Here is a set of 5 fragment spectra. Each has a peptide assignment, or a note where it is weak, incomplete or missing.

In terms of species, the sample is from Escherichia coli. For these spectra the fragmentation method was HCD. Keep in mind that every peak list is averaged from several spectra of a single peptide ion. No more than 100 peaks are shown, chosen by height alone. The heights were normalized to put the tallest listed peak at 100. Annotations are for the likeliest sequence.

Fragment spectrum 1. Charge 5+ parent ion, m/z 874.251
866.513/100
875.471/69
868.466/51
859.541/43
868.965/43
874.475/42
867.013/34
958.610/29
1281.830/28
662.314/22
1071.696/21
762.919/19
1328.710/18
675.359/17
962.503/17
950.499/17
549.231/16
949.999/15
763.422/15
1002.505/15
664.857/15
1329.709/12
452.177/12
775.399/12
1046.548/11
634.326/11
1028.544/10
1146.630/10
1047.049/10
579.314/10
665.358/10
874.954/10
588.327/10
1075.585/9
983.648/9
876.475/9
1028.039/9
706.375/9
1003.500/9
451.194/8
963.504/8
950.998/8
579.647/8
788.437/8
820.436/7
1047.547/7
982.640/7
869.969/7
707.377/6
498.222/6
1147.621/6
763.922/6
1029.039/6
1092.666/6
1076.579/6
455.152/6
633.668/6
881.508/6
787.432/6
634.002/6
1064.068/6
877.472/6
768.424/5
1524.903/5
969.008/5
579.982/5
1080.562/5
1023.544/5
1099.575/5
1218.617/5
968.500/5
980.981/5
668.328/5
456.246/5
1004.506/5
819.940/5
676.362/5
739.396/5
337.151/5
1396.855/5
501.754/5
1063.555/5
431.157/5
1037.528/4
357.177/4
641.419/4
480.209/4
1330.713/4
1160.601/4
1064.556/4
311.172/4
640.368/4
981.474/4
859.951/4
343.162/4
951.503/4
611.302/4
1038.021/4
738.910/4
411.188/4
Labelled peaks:
| m/z | ion |
|---|---|
| 787.432 | y7 |
| 1328.710 | y12 |
| 664.857 | y12++ |
| 762.919 | y14++ +PV |
| 819.940 | y15++ +N |
| 868.466 | y16++ +P |
| 579.314 | y16+++ |
| 949.999 | y17++ +Y |
| 633.668 | y17+++ |
| 1028.039 | y19++ +GV |
| 1063.555 | y20++ +A |
| 411.188 | b4 |
| 498.222 | b5 +S |
| 611.302 | b6 +I |
| 668.328 | b7 +G |
| 859.951 | y16-NH3++ |
| 480.209 | b5-H2O |
| 311.172 | internal NPV |
| 579.647 | y16+++ iso1 |
| 579.982 | y16+++ iso2 |
| 634.002 | y17+++ iso1 |
| 634.326 | y17+++ iso2 |
| 665.358 | y12++ iso1 |
| 763.422 | y14++ iso1 |
| 763.922 | y14++ iso2 |
| 820.436 | y15++ iso1 |
| 868.965 | y16++ iso1 |
| 950.499 | y17++ iso1 |
| 950.998 | y17++ iso2 |
| 951.503 | y17++ iso3 |
| 1028.544 | y19++ iso1 |
| 1029.039 | y19++ iso2 |
| 1064.068 | y20++ iso1 |
| 1064.556 | y20++ iso2 |
| 1329.709 | y12 iso1 |
| 1330.713 | y12 iso2 |
Top hit: E(-18.01)IADSIGAYLFVDM(+15.99)AHVAGLVAAGVYPNPVPHAHVVTTTTHK (highly likely, 90%)

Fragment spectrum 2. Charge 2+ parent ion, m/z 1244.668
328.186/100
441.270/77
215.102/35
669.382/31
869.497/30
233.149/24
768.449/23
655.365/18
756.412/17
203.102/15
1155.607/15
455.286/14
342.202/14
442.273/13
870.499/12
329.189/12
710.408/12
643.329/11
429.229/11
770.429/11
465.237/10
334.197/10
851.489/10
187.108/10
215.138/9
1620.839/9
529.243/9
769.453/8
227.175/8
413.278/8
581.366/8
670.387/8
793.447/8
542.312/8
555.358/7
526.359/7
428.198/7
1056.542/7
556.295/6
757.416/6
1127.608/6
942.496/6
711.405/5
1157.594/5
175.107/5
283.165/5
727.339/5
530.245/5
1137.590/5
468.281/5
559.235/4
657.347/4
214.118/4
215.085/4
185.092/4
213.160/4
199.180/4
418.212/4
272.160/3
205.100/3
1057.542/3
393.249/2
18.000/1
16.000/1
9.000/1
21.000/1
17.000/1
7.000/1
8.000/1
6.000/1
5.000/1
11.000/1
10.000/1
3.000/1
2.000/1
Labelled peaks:
| m/z | ion |
|---|---|
| 233.149 | y2 +TL |
| 334.197 | y3 +T |
| 465.237 | y4 +M |
| 215.102 | b2 +DV |
| 328.186 | b3 +L |
| 441.270 | b4 +L |
| 669.382 | b6 +LD |
| 768.449 | b7 +V |
| 869.497 | b8 +T |
| 215.138 | y2-H2O |
| 851.489 | b8-H2O |
| 187.108 | a2 |
| 413.278 | a4 |
| 175.107 | internal TT-CO |
| 185.092 | internal TT-H2O |
| 199.180 | internal LL-CO |
| 203.102 | internal TT |
| 213.160 | internal VL |
| 214.118 | internal GGV |
| 227.175 | internal LL |
| 342.202 | internal LLD |
| 429.229 | internal LDVT |
| 455.286 | internal LLLD |
| 468.281 | internal PLSLG |
| 581.366 | internal PLSLGI |
| 329.189 | b3 iso1 |
| 442.273 | b4 iso1 |
| 670.387 | b6 iso1 |
| 769.453 | b7 iso1 |
| 870.499 | b8 iso1 |
Top hit: DVLLLDVTPLSLGIETMGGVMTTL (highly likely, 90%)

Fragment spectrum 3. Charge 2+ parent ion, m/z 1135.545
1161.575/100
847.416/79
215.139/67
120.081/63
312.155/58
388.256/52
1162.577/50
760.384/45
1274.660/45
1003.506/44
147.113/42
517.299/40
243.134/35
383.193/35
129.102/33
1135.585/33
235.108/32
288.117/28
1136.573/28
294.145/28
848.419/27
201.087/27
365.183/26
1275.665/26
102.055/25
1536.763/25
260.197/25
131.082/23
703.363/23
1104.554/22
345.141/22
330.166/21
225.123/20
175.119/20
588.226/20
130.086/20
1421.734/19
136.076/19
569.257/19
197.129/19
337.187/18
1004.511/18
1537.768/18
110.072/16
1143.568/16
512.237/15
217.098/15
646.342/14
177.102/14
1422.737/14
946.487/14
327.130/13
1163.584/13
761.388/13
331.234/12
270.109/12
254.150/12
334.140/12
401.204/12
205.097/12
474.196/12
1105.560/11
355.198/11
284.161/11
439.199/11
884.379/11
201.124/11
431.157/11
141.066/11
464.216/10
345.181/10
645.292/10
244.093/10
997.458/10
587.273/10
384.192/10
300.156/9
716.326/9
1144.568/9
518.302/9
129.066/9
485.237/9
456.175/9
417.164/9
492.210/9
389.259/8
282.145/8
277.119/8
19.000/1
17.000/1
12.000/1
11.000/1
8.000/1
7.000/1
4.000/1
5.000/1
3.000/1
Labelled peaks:
| m/z | ion |
|---|---|
| 147.113 | y1 +K |
| 260.197 | y2 +L |
| 331.234 | y3 +A |
| 388.256 | y4 +G |
| 517.299 | y5 +E |
| 646.342 | y6 +E |
| 703.363 | y7 +G |
| 760.384 | y8 +G |
| 847.416 | y9 +S |
| 946.487 | y10 +V |
| 1003.506 | y11 +G |
| 1104.554 | y12 +T |
| 1161.575 | y13 +G |
| 1274.660 | y14 +I |
| 1421.734 | y15 +F |
| 1536.763 | y16 +N(+0.98) |
| 243.134 | b2 +EL |
| 330.166 | b3 +S |
| 401.204 | b4 +A |
| 587.273 | b6 +EG |
| 129.102 | y1-H2O |
| 130.086 | y1-NH3 |
| 1143.568 | y13-H2O |
| 225.123 | b2-H2O |
| 312.155 | b3-H2O |
| 383.193 | b4-H2O |
| 512.237 | b5-H2O |
| 569.257 | b6-H2O |
| 716.326 | b7-H2O |
| 102.055 | a1 |
| 215.139 | a2 |
| 129.066 | internal GA |
| 177.102 | internal GF-CO |
| 201.087 | internal AE |
| 201.124 | internal LS |
| 205.097 | internal GF |
| 244.093 | internal GGE |
| 270.109 | internal SAE-H2O |
| 288.117 | internal SAE |
| 334.140 | internal EGF |
| 345.141 | internal SAEG |
| 345.181 | internal TGVS |
| 120.081 | imm. F |
| 384.192 | b4-H2O iso1 |
| 389.259 | y4 iso1 |
| 518.302 | y5 iso1 |
| 761.388 | y8 iso1 |
| 848.419 | y9 iso1 |
| 1004.511 | y11 iso1 |
| 1105.560 | y12 iso1 |
| 1144.568 | y13-H2O iso1 |
| 1162.577 | y13 iso1 |
| 1163.584 | y13 iso2 |
| 1275.665 | y14 iso1 |
| 1422.737 | y15 iso1 |
| 1537.768 | y16 iso1 |
Top hit: ELSAEGFN(+0.98)FIGTGVSGGEEGALK (almost certain, 99%)

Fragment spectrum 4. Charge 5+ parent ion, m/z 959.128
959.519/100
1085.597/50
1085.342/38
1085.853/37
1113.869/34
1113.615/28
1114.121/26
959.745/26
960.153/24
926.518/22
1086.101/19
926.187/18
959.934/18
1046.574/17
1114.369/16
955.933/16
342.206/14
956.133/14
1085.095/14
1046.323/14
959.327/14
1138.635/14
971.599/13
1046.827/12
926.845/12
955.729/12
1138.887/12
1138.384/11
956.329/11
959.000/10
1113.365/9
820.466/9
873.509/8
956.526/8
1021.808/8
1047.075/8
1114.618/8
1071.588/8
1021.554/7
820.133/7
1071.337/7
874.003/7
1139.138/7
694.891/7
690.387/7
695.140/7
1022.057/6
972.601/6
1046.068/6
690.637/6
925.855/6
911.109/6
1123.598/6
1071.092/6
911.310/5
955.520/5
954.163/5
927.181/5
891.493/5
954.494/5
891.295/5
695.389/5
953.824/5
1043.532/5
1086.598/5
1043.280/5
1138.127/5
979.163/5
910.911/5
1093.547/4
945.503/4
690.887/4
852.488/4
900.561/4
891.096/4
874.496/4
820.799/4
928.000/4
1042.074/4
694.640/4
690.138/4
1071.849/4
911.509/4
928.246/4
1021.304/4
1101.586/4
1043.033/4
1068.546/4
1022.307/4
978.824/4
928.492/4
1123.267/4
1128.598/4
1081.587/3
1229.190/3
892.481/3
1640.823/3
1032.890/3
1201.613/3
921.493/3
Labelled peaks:
| m/z | ion |
|---|---|
| 900.561 | y8 |
| 971.599 | y9 +A |
| 873.509 | y16++ |
| 342.206 | b3 +ELV |
| 921.493 | b24+++ |
| 1046.068 | b18-NH3++ |
| 955.520 | precursor-H2O^5 |
| 955.729 | precursor-NH3^5 |
| 874.003 | y16++ iso1 |
| 874.496 | y16++ iso2 |
| 955.933 | precursor-NH3^5 iso1 |
| 956.133 | precursor-NH3^5 iso2 |
| 956.329 | precursor-NH3^5 iso3 |
| 972.601 | y9 iso1 |
Top hit: ELVLGVVSHNFRPEFINRIDEVVVFHPLGEQHIASIAQIQLK (about even, 60%); else another sequence or form (about even, 40%)

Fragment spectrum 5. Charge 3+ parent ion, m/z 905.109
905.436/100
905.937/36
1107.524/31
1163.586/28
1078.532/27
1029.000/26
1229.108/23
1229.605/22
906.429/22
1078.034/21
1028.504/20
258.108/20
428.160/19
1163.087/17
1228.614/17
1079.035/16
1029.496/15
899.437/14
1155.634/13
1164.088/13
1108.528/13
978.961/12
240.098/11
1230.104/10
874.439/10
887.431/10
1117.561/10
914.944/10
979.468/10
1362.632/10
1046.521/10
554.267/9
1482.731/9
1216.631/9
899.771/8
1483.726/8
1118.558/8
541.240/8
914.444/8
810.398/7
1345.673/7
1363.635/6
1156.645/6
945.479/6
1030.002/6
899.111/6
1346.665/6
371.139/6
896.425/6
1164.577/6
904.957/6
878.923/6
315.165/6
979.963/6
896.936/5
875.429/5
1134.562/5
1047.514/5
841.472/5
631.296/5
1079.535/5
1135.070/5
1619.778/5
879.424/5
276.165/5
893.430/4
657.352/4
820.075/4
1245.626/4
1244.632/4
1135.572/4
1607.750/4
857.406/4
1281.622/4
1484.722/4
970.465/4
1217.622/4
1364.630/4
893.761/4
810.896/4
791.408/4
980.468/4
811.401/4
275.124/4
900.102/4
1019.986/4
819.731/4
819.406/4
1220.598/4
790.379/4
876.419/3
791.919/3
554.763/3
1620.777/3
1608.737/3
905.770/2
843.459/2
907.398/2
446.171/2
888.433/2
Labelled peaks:
| m/z | ion |
|---|---|
| 276.165 | y2 +TR |
| 874.439 | y8 |
| 945.479 | y9 +A |
| 1046.521 | y10 +T |
| 1117.561 | y11 +A |
| 1216.631 | y12 +V |
| 1345.673 | y13 +E |
| 1482.731 | y14 +H |
| 1619.778 | y15 +H |
| 810.398 | y15++ |
| 878.923 | y16++ +H |
| 914.444 | y17++ +A |
| 978.961 | y18++ +E |
| 1028.504 | y19++ +V |
| 1078.034 | y20++ +V |
| 1163.087 | y22++ +GL |
| 1228.614 | y23++ +M |
| 819.406 | y23+++ |
| 258.108 | b2 +EQ |
| 446.171 | b4 +MG |
| 857.406 | y8-NH3 |
| 970.465 | y18-NH3++ |
| 1019.986 | y19-NH3++ |
| 240.098 | b2-H2O |
| 371.139 | b3-H2O |
| 428.160 | b4-H2O |
| 541.240 | b5-H2O |
| 790.379 | b14-NH3++ |
| 876.419 | b16-NH3++ |
| 899.111 | precursor-H2O+++ |
| 899.437 | precursor-NH3+++ |
| 275.124 | internal HH |
| 810.896 | y15++ iso1 |
| 811.401 | y15++ iso2 |
| 819.731 | y23+++ iso1 |
| 820.075 | y23+++ iso2 |
| 875.429 | y8 iso1 |
| 879.424 | y16++ iso1 |
| 899.771 | precursor-NH3+++ iso1 |
| 900.102 | precursor-NH3+++ iso2 |
| 914.944 | y17++ iso1 |
| 979.468 | y18++ iso1 |
| 979.963 | y18++ iso2 |
| 980.468 | y18++ iso3 |
| 1029.000 | y19++ iso1 |
| 1029.496 | y19++ iso2 |
| 1030.002 | y19++ iso3 |
| 1047.514 | y10 iso1 |
| 1078.532 | y20++ iso1 |
| 1079.035 | y20++ iso2 |
| 1079.535 | y20++ iso3 |
| 1118.558 | y11 iso1 |
| 1163.586 | y22++ iso1 |
| 1164.088 | y22++ iso2 |
| 1164.577 | y22++ iso3 |
| 1217.622 | y12 iso1 |
| 1229.108 | y23++ iso1 |
| 1229.605 | y23++ iso2 |
| 1230.104 | y23++ iso3 |
| 1346.665 | y13 iso1 |
| 1483.726 | y14 iso1 |
| 1484.722 | y14 iso2 |
| 1620.777 | y15 iso1 |
Top hit: EQMGLVVEAHHHEVATAGQNEVATR (almost certain, 99%)